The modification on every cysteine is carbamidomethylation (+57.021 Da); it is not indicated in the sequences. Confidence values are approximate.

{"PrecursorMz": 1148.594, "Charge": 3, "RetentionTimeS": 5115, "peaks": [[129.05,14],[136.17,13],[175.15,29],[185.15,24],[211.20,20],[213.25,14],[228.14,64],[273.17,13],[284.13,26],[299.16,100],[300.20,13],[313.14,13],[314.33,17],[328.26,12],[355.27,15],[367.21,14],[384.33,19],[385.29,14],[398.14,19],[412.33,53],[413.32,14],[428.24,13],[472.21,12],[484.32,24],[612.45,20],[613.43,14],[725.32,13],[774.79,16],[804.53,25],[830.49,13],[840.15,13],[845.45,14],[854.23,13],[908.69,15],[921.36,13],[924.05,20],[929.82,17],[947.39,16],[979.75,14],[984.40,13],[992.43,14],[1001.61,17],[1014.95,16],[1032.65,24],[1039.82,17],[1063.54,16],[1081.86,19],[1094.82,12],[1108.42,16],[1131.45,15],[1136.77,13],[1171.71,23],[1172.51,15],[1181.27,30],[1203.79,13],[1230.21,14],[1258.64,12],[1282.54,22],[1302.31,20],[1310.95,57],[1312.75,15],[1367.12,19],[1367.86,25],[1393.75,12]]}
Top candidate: VQALVAELGSDAQVGFHGHENLGLGVANSVEAVR [0.90]
Modifications: none | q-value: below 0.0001 | Protein: 4-hydroxy-2-oxovalerate aldolase 2 (bphI-2, A0R4S6) | Organism: Mycolicibacterium smegmatis | Measured neutral mass: 3442.760 Da | Residues the ladder does not order: V1-Q2, V5-E7, G9-D11, A12-Q13, V14-L22, G23-L24, G25-V26, A27-V33
Assigned peaks:
175.15 → y1
228.14 → b2
299.16 → b3
328.26 → y3-NH3
412.33 → b4
413.32 → b4+i
845.45 → y8
1001.61 → y10
1081.86 → y21^2
1171.71 → y12
1181.27 → y23^2
1282.54 → b13 or y25^2
1310.95 → y26^2
1367.12 → y27^2

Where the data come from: The sample under study is from Mycolicibacterium smegmatis. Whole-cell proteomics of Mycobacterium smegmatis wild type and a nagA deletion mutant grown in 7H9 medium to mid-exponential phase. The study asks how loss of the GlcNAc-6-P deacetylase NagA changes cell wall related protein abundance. Cells grown in 7H9 to OD600 0.8, lysed by lysozyme, bead-beating and sonication; proteins run briefly on SDS-PAGE, in-gel trypsin digestion; nanoLC on Orbitrap Fusion, HCD, label-free. Experimental condition: material: whole cells; medium: Middlebrook 7H9; time: mid-exponential phase (OD600 0.8); genotype: wild type. Digested with trypsin. The spectra were recorded on Orbitrap Fusion. The fragment scans are low resolution (about ±0.5 m/z).